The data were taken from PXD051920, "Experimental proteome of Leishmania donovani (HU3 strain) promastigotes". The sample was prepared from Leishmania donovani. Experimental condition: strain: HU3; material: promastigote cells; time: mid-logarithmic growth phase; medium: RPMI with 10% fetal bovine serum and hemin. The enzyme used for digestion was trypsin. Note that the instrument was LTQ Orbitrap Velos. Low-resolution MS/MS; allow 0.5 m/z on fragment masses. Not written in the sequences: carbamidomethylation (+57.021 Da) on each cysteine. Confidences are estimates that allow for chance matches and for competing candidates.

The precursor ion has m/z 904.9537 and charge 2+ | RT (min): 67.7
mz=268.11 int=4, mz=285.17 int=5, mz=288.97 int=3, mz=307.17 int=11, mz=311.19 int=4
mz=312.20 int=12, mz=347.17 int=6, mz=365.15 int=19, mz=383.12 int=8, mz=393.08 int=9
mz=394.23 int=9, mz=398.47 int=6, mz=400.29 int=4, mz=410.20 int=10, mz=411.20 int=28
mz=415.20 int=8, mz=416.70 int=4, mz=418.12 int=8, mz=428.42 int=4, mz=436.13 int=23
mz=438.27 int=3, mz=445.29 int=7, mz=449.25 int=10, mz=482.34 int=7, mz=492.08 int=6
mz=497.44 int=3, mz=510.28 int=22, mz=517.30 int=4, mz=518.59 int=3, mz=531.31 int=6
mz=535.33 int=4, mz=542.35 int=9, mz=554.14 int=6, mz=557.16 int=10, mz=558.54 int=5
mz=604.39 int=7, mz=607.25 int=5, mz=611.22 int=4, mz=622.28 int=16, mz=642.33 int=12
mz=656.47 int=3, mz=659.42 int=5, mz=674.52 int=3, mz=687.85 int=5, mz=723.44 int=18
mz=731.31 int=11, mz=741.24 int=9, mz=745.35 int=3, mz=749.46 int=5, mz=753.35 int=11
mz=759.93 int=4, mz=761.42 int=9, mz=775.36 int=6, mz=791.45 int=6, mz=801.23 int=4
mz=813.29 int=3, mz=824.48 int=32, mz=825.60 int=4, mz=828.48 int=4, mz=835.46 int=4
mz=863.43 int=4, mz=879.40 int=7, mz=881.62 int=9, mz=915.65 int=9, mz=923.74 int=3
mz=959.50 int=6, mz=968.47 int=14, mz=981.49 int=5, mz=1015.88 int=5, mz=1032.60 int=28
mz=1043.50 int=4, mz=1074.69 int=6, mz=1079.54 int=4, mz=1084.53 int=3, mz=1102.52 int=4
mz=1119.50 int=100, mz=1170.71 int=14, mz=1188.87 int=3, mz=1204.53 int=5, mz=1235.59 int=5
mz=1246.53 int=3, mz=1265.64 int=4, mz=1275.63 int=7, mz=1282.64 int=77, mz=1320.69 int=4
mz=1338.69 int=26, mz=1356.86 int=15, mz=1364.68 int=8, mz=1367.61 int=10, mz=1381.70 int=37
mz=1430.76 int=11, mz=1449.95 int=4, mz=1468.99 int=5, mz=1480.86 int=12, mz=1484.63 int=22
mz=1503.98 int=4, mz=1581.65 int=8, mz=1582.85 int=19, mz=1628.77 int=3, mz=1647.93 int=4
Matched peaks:
ion	m/z
y_2	307.17
y_3	436.13
y_4	535.33
y_5	622.28
y_6	723.44
y_7	824.48
y_9	1032.60
y_10	1119.50
y_11	1282.64
y_12	1381.70
y_13	1480.86
y_13++	741.24
y_14	1581.65
y_14++	791.45
b_4	428.42
y_3-H2O	418.12
y_5-H2O	604.39
y_10-NH3	1102.52
y_11-NH3	1265.64
y_12-NH3	1364.68
b_3-H2O	311.19
b_3-NH3	312.20
b_4-H2O	410.20
b_4-NH3	411.20
b_5-NH3	510.28
b_9-NH3	968.47
b_11-NH3	1170.71
b_13-NH3	1356.86
a_4	400.29
a_7	749.46
y_7 isotope	825.60
Peptide call: QVTVVYSHATTSVECK - 0.99
Modifications: only the fixed ones
Formula: C77H125N21O27S
Intensity explained: 55%
Backbone bonds with an ion: 12 of 15
Measured neutral mass: 1807.893 Da